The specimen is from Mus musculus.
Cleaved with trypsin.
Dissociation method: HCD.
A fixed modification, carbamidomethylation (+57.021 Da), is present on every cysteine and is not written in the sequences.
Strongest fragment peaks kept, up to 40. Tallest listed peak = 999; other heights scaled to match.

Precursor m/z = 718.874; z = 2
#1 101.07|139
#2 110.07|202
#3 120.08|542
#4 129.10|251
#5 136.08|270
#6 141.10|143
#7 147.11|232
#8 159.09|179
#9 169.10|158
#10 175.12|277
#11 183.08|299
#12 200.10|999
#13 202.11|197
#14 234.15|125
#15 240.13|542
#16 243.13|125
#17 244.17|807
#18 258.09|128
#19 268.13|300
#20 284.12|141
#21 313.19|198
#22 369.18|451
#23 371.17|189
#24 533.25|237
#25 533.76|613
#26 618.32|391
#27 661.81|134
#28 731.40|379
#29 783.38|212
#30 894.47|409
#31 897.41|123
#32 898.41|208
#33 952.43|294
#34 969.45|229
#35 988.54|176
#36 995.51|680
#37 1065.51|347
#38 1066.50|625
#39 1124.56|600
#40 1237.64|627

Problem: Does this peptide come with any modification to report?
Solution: No.

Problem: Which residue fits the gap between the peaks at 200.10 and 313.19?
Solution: Gap 113.09: leucine or isoleucine (L/I), residue mass 113.08.

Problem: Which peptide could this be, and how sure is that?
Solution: AQLETYISNLER
Confidence: 99%
Also possible: none

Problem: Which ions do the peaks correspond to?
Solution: 101.07 [imm Q] | 136.08 [imm Y] | 175.12 [y1] | 183.08 [b2-NH3] | 200.10 [b2] | 313.19 [b3] | 618.32 [y5] | 731.40 [y6] | 894.47 [y7] | 995.51 [y8] | 1124.56 [y9] | 1237.64 [y10]

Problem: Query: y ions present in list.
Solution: y1, y5, y6, y7, y8, y9 and y10.